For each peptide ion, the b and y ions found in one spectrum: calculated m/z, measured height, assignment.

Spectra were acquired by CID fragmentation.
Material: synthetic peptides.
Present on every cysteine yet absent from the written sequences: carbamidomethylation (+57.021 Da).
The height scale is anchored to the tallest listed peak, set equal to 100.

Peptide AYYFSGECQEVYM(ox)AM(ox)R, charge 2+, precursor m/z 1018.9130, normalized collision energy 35
703.281[100] [y11^2]
703.290[100] [y5]
1334.536[59] [b11]
901.863[59] [y14^2]
820.331[42] [y13^2]
1405.554[40] [y11]
1219.490[40] [y9]
802.359[36] [y6]
1492.587[35] [y12]
540.227[26] [y4]
931.401[23] [y7]
1497.599[22] [b12]
1059.460[21] [y8]
1235.467[21] [b10]
978.366[21] [b8]
1644.635[17] [b13]
818.336[16] [b7]
393.191[14] [y3]
1348.533[12] [y10]
983.394[11] [y15^2]
1106.425[10] [b9]
1862.707[9] [b15]
398.171[9] [b3]
632.271[9] [b5]
1715.672[7] [b14]
746.797[6] [y12^2]
1639.655[5] [y13]
322.154[5] [y2]
545.239[4] [b4]
689.293[3] [b6]
610.249[2] [y9^2]
530.234[1] [y8^2]
1802.718[1] [y14]

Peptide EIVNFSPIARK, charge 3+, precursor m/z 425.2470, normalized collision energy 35
466.769[100] [y8^2]
516.303[46] [y9^2]
336.214[21] [y6^2]
409.748[19] [y7^2]
292.698[2] [y5^2]
243.134[1] [b2]
584.388[1] [y5]
187.629[1] [y3^2]
374.251[1] [y3]
244.171[1] [y4^2]
487.335[1] [y4]
147.113[1] [y1]
603.314[1] [b5]
564.314[1] [b10^2]
303.214[1] [y2]
671.420[1] [y6]
456.245[1] [b4]
152.111[1] [y2^2]
690.346[1] [b6]
818.488[1] [y7]
1031.600[1] [y9]

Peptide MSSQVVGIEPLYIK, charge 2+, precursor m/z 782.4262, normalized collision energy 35
932.545[100] [y8]
1031.614[73] [y9]
762.440[50] [y6]
633.397[28] [y5]
632.307[22] [b6]
802.413[19] [b8]
533.239[16] [b5]
875.524[14] [y7]
931.455[13] [b9]
1130.682[13] [y10]
1304.656[9] [b12]
1417.740[6] [b13]
1141.592[5] [b11]
689.329[5] [b7]
423.260[4] [y3]
673.390[3] [y12^2]
516.310[3] [y9^2]
434.170[3] [b4]
260.197[2] [y2]
629.874[1] [y11^2]
1258.741[1] [y11]
1345.773[1] [y12]
536.344[1] [y4]
1432.805[1] [y13]
438.265[1] [y7^2]
306.112[1] [b3]
1028.508[1] [b10]
565.845[1] [y10^2]
219.080[1] [b2]

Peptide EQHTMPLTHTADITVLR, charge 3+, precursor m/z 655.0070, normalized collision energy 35
496.215[100] [b4]
668.883[38] [y12^2]
787.467[33] [y7]
888.515[32] [y8]
563.814[28] [y10^2]
716.430[26] [y6]
788.875[23] [b14^2]
601.403[21] [y5]
734.403[20] [y13^2]
627.255[19] [b5]
894.951[14] [b16^2]
488.319[11] [y4]
588.777[9] [b10^2]
395.167[7] [b3]
538.253[6] [b9^2]
681.809[6] [b12^2]
917.486[6] [y16^2]
1025.574[5] [y9]
387.271[4] [y3]
624.296[3] [b11^2]
938.440[3] [b8]
1126.621[3] [y10]
620.356[2] [y11^2]
838.409[2] [b15^2]
724.308[2] [b6]
288.203[2] [y2]
258.108[2] [b2]
837.392[1] [b7]
444.761[1] [y8^2]
314.131[1] [b5^2]
1075.499[1] [b9]
1336.758[1] [y12]
419.200[1] [b7^2]
362.658[1] [b6^2]
301.205[1] [y5^2]
469.724[1] [b8^2]
194.139[1] [y3^2]
1467.799[1] [y13]
394.237[1] [y7^2]
1176.547[1] [b10]

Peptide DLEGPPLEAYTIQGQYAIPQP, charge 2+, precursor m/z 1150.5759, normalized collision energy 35
1959.970[100] [b18]
1299.647[53] [b12]
1001.505[53] [y9]
341.182[33] [y3]
1085.515[28] [b10]
1427.705[15] [b13]
1215.637[13] [y11]
1846.886[12] [b17]
1114.589[12] [y10]
873.446[10] [y8]
1942.991[10] [y18]
851.415[9] [b8]
454.266[8] [y4]
922.452[8] [b9]
1378.700[8] [y12]
1186.563[6] [b11]
1612.785[6] [b15]
1449.737[5] [y13]
688.366[4] [y6]
1775.849[4] [b16]
722.372[3] [b7]
1578.780[2] [y14]
1484.727[1] [b14]
816.425[1] [y7]
525.303[1] [y5]
1885.969[1] [y17]
415.182[1] [b4]
609.288[1] [b6]
358.161[1] [b3]
1788.917[1] [y16]
512.235[1] [b5]

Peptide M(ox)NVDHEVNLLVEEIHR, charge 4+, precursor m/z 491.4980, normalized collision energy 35
611.351[100] [y10^2]
391.711[60] [y6^2]
782.416[57] [y6]
448.253[56] [y7^2]
567.969[52] [y14^3]
554.305[49] [y4]
534.743[47] [b9^2]
534.946[47] [y13^3]
561.817[46] [y9^2]
605.983[42] [y15^3]
683.347[38] [y5]
591.285[25] [b10^2]
478.201[24] [b8^2]
425.262[21] [y3]
504.795[19] [y8^2]
312.178[17] [y2]
371.645[15] [b6^2]
342.177[14] [y5^2]
675.872[14] [y11^2]
407.903[14] [y10^3]
613.240[11] [b5]
421.179[10] [b7^2]
640.819[9] [b11^2]
175.119[8] [y1]
361.154[8] [b3]
185.440[8] [y4^3]
374.880[8] [y9^3]
262.086[7] [b2]
213.135[7] [y3^2]
496.604[7] [y12^3]
307.124[7] [b5^2]
705.340[6] [b12^2]
299.171[5] [y7^3]
277.656[4] [y4^2]
1068.478[4] [b9]
955.394[4] [b8]
228.454[4] [y5^3]
742.282[4] [b6]
261.477[3] [y6^3]
769.861[3] [b13^2]
895.500[3] [y7]
841.351[3] [b7]
801.915[2] [y13^2]
851.450[2] [y14^2]
1181.562[2] [b10]
156.593[2] [y2^2]
744.402[1] [y12^2]
826.403[1] [b14^2]
1008.584[1] [y8]
908.471[1] [y15^2]
1280.630[1] [b11]
142.425[1] [y3^3]
1221.695[1] [y10]

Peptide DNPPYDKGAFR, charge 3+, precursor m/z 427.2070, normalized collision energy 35
525.772[100] [y9^2]
415.688[21] [b7^2]
230.077[16] [b2]
477.246[6] [y8^2]
327.130[1] [b3]
450.246[1] [y4]
322.187[1] [y2]
289.674[1] [y5^2]
479.717[1] [b9^2]
347.188[1] [y6^2]
393.224[1] [y3]
175.119[1] [y1]
578.341[1] [y5]
582.793[1] [y10^2]
197.116[1] [y3^2]
428.719[1] [y7^2]
887.389[1] [b8]
702.273[1] [b6]
830.368[1] [b7]
693.368[1] [y6]
444.198[1] [b8^2]

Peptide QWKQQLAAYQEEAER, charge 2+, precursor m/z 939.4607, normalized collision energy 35
1066.480[100] [y9]
995.443[82] [y8]
924.406[56] [y7]
782.392[54] [y13^2]
1179.564[51] [y10]
1435.681[47] [y12]
1307.623[40] [y11]
761.342[29] [y6]
875.431[28] [y14^2]
504.241[18] [y4]
633.284[15] [y5]
954.516[11] [b8]
812.441[10] [b6]
1563.776[9] [y13]
1117.579[9] [b9]
375.199[8] [y3]
883.478[8] [b7]
1374.680[6] [b11]
1703.802[6] [b14]
699.357[5] [b5]
498.225[4] [y8^2]
1503.723[4] [b12]
571.299[4] [b4]
718.344[3] [y12^2]
1245.637[3] [b10]
623.322[2] [b10^2]
315.145[2] [b2]
787.884[2] [b13^2]
443.240[2] [b3]
1574.760[2] [b13]
852.405[1] [b14^2]
304.162[1] [y2]
462.707[1] [y7^2]
590.286[1] [y10^2]
654.315[1] [y11^2]
559.293[1] [b9^2]
442.243[1] [b7^2]

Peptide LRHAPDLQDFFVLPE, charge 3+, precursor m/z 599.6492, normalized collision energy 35
776.917[100] [b13^2]
245.113[15] [y2]
720.375[11] [b12^2]
358.197[2] [y3]
670.841[1] [b11^2]
523.773[1] [b9^2]
345.688[1] [b6^2]
1046.538[1] [b9]
825.444[1] [b14^2]
457.266[1] [y4]
751.403[1] [y6]
466.259[1] [b8^2]
764.378[1] [y13^2]
690.368[1] [b6]
575.341[1] [b5]
478.288[1] [b4]
1107.572[1] [y9]
842.428[1] [y14^2]
866.429[1] [y7]
402.230[1] [b7^2]
931.511[1] [b8]
270.192[1] [b2]
1439.743[1] [b12]
803.452[1] [b7]
1319.652[1] [y11]
994.488[1] [y8]

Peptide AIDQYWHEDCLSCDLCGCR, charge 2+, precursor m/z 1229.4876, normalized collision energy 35
1681.619[100] [y13]
1300.490[98] [y10]
665.286[96] [y5]
1027.375[89] [y8]
1415.517[88] [y11]
1544.560[84] [y12]
1158.485[72] [b9]
1043.458[49] [b8]
1079.914[44] [y16^2]
914.416[43] [b7]
1137.427[43] [y17^2]
1793.689[43] [b14]
940.343[39] [y7]
841.313[37] [y13^2]
1431.600[32] [b11]
934.353[31] [y14^2]
1140.459[30] [y9]
1867.698[27] [y14]
780.313[24] [y6]
1318.516[15] [b10]
552.202[15] [y4]
1015.884[15] [y15^2]
777.357[12] [b6]
1062.416[11] [b17^2]
1518.632[9] [b12]
1906.773[8] [b15]
392.171[7] [y3]
591.277[7] [b5]
1142.432[6] [b18^2]
1678.662[5] [b13]
897.348[4] [b14^2]
428.214[3] [b4]
772.783[1] [y12^2]
716.304[1] [b11^2]
839.835[1] [b13^2]
708.262[1] [y11^2]
1033.906[1] [b16^2]

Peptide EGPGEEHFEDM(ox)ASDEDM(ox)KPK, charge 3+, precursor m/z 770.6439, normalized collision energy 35
519.296[100] [y4]
920.872[93] [y15^2]
856.351[83] [y14^2]
965.424[81] [y8]
878.392[79] [y7]
592.252[59] [y10^2]
649.766[39] [y11^2]
483.216[34] [y8^2]
1036.462[34] [y9]
896.318[32] [b16^2]
634.323[29] [y5]
284.124[26] [b3]
985.393[26] [y16^2]
787.821[26] [y13^2]
1033.883[22] [b18^2]
1013.904[20] [y17^2]
1062.430[19] [y18^2]
714.287[18] [y12^2]
1082.410[17] [b19^2]
244.166[16] [y2]
1127.428[14] [b10]
716.770[13] [b13^2]
838.805[11] [b15^2]
1012.401[10] [b9]
673.254[10] [b12^2]
439.700[8] [y7^2]
372.261[8] [y3]
341.146[7] [b4]
736.290[7] [b7]
883.358[7] [b8]
260.152[6] [y4^2]
763.365[6] [y6]
637.735[6] [b11^2]
599.231[5] [b6]
774.283[4] [b14^2]
470.188[4] [b5]
969.836[3] [b17^2]
1183.497[3] [y10]
564.217[3] [b10^2]
1345.500[3] [b12]
1274.463[3] [b11]
1298.524[2] [y11]
442.183[2] [b8^2]
317.665[2] [y5^2]
1547.559[2] [b14]
1427.567[1] [y12]
1432.532[1] [b13]
506.704[1] [b9^2]
1791.629[1] [b16]
1574.635[1] [y13]
1676.602[1] [b15]
1711.694[1] [y14]
382.186[1] [y6^2]
1840.736[1] [y15]

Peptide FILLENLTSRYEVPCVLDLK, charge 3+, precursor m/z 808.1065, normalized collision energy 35
844.460[100] [y7]
789.930[83] [b13^2]
790.411[83] [y13^2]
740.396[78] [b12^2]
1082.061[63] [b18^2]
1025.038[36] [y17^2]
968.496[30] [y16^2]
422.733[28] [y7^2]
943.528[24] [y8]
944.545[16] [b8]
594.343[14] [b10^2]
1072.571[13] [y9]
1579.815[13] [y13]
1578.853[12] [b13]
903.975[11] [y15^2]
675.874[9] [b11^2]
1187.678[9] [b10]
472.268[7] [y8^2]
375.224[5] [y3]
261.160[5] [b2]
374.207[5] [y6^2]
374.244[5] [b3]
1479.784[5] [b12]
1235.634[5] [y10]
260.197[5] [y2]
1138.603[4] [b19^2]
488.308[4] [y4]
696.371[4] [y11^2]
747.407[3] [y6]
487.328[3] [b4]
587.376[2] [y5]
616.370[2] [b5]
843.497[2] [b7]
730.413[1] [b6]
1350.742[1] [b11]
918.472[1] [b15^2]
618.321[1] [y10^2]
1031.577[1] [b9]
838.456[1] [b14^2]
294.192[1] [y5^2]
1692.899[1] [y14]
1391.735[1] [y11]